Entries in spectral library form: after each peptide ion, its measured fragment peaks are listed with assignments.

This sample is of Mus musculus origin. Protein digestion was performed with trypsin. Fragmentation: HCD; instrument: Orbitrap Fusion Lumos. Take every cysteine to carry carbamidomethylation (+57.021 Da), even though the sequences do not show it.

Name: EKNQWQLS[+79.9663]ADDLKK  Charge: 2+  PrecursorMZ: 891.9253
843.438  100
240.134  70 <b2-H2O>
871.488  69 <y8-H3PO4>
1186.625  60 <y10-H3PO4 isotope>
1185.620  53 <y10-H3PO4>
834.424  52
275.208  51 <y2>
842.933  47 <parent-H3PO4++>
982.519  42
388.292  37 <y3>
758.402  34 <y7-H3PO4>
503.319  32 <y4>
372.189  31 <b3>
983.510  29
482.237  27 <b4-H2O>
999.540  26 <y9-H3PO4>
825.922  26
147.113  25 <y1>
597.285  24
354.178  23 <b3-H2O>
1428.732  23
833.936  23
741.372  23
1297.624  21
243.109  20 <internal-NQ>
484.207  20
1168.591  19
689.382  19 <y6>
258.145  18 <b2>
951.474  18
1296.658  17
1280.566  17
222.123  17
1427.715  16 <y12-H3PO4>
981.539  16
798.361  16
429.189  16 <internal-NQW>
355.161  15 <b3-NH3>
1298.600  15
669.306  15
ID confidence: confident, 99%

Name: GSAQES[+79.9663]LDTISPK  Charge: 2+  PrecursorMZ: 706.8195
331.198  100 <y3>
971.503  88 <y9-H3PO4>
244.165  71 <y2>
198.087  40 <b3-H2O>
660.357  39 <y6>
842.461  36 <y8-H3PO4>
200.102  33 <internal-AQ>
129.102  31 <y1-H2O>
545.330  26 <y5>
1082.533  24
940.435  23 <y8>
147.112  21 <y1>
953.492  21
233.124  20
541.280  16
185.092  16 <internal-SP>
395.192  16
226.155  15 <y2-H2O>
157.097  14 <internal-SP-CO>
773.441  14 <y7>
1051.470  12 <y9-H2O>
568.286  12
444.281  11 <y4>
258.108  11 <internal-QE>
590.271  11 <y10-H2O++>
951.526  11
169.134  10
572.340  10
183.076  9
1069.481  9 <y9>
231.124  9
314.134  9
326.145  9 <b4-H2O>
145.060  8 <b2>
1261.679  8
1180.507  8 <y10-NH3>
241.081  8
614.277  8
1099.560  7 <y10-H3PO4>
130.086  7 <y1-NH3>
ID confidence: confident, 99%